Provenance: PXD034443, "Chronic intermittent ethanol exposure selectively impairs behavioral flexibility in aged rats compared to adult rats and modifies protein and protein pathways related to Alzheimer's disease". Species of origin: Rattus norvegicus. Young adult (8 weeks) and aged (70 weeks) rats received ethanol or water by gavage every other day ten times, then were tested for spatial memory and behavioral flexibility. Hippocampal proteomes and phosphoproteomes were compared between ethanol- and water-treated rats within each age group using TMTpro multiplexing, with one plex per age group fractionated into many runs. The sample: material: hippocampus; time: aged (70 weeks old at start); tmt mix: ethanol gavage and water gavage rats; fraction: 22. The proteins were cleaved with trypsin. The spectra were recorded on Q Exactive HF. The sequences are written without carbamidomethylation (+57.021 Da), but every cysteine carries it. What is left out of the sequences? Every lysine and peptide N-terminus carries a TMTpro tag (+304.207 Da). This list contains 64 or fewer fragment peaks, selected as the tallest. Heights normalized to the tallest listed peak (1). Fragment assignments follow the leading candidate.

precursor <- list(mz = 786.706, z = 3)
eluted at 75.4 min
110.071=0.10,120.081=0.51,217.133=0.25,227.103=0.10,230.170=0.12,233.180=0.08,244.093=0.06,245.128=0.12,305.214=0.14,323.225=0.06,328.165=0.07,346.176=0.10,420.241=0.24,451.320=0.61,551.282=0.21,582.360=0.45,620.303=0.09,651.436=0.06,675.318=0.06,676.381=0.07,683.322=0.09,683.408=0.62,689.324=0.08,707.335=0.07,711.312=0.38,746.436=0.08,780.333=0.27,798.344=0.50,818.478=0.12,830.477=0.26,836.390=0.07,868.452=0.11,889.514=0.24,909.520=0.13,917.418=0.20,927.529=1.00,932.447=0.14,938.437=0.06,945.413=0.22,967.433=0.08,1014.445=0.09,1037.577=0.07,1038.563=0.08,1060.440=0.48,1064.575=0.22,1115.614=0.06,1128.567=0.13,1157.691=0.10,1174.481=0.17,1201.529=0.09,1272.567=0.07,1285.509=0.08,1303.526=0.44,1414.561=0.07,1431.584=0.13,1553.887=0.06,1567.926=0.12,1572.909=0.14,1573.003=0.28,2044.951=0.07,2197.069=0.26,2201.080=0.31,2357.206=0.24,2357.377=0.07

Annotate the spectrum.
{"451.320": "y1 +K", "582.360": "y2 +M", "683.408": "y3 +T", "830.477": "y4 +F", "927.529": "y5 +P", "420.241": "b1 +D", "551.282": "b2 +M", "711.312": "b3 +C", "798.344": "b4 +S", "945.413": "b5 +F", "1060.440": "b6 +D", "1174.481": "b7 +N", "1303.526": "b8 +E", "1431.584": "b9 +Q", "909.520": "y5-H2O", "1037.577": "y6-H2O", "1038.563": "y6-NH3", "780.333": "b4-H2O", "1285.509": "b8-H2O", "1414.561": "b9-NH3", "683.322": "a3", "917.418": "a5", "217.133": "int(PF-CO)", "244.093": "int(NE)", "245.128": "int(PF)", "328.165": "int(PFT-H2O)", "346.176": "int(PFT)", "120.081": "imm(F)", "305.214": "cleaved tag"}

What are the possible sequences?
* DMCSFDNEQPFTMK [firm, 99%]

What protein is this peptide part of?
Protein kinase C iota type (Prkci, F1M7Y5), residues 56 to 69.

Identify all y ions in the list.
y1, y2, y3, y4 and y5.